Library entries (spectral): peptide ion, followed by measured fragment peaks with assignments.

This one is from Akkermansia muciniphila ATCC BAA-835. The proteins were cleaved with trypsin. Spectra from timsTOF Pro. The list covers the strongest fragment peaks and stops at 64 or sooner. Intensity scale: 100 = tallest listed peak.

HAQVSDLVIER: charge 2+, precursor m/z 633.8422
```text
  319.151 2 = b3-18
  337.162 3 = b3
  417.243 1 = y3
  436.229 3 = b4
  629.396 3 = y5
  638.285 2 = b6
  831.453 5 = y7
  850.437 1 = b8
  930.519 3 = y8
  1058.579 6 = y9
  1129.619 2 = y10
  1248.663 8
  1266.676 100 = precursor
  1266.729 1
```
Match confidence: 0.99